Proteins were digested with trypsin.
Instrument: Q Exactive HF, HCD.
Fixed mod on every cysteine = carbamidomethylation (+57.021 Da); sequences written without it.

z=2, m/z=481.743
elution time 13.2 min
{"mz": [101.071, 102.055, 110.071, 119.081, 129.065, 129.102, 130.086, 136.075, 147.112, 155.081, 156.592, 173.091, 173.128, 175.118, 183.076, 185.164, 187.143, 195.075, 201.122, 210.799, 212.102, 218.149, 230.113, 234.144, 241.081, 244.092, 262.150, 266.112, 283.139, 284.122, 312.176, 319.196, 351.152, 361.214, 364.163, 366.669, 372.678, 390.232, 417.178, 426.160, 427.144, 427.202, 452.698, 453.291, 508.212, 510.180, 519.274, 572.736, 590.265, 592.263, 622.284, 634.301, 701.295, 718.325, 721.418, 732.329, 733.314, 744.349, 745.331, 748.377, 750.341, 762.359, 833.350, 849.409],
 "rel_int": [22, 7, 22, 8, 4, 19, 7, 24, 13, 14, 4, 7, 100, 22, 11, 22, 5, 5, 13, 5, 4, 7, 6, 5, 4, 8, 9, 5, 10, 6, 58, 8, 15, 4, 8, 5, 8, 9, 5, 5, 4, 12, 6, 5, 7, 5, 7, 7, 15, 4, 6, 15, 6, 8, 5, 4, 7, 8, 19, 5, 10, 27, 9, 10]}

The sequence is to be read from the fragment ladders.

For precursor m/z 481.743 and charge 2+: neutral mass 961.471 Da.

Here is the y series, read from the C-terminus and starting from water plus a proton (19.018):
y1 147.112: +128.094 = K
y2 218.149: +71.037 = A
y3 319.196: +101.047 = T
y4 390.232: +71.036 = A
y5 519.274: +129.042 = E
y6 634.301: +115.027 = D
y7 762.359: +128.058 = Q
From the last y ion to the whole peptide (MH+): 200.12 = perhaps L/I + S, or T + V (order unknown)

b series, N-terminal end first, starting from the mass of a proton (1.007):
b2 201.122: +200.115 = perhaps L/I + S, or T + V (order unknown)
b(n) 745.331: +544.209 = residues not identified by this step
Whole peptide (MH+, less water) minus the last b ion: 199.14 = perhaps A + K (order unknown)

What the steps support is [gap 200.115]QDEATAK; they leave the rest open.

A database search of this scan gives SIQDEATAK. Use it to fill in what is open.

- SI: calculated 200.116, observed 200.115
Total: 961.472 Da calculated, 961.471 Da from the precursor.

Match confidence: near certain, 99%
Fragment assignments:
ion	m/z
Q immonium	101.071
E immonium	102.055
y1-H2O	129.102
y1-NH3	130.086
y1	147.112
a2	173.128
b2	201.122
y2	218.149
y3	319.196
y7-H2O++	372.678
y4	390.232
y5	519.274
y6	634.301
y7-H2O	744.349
b7	745.331
y7	762.359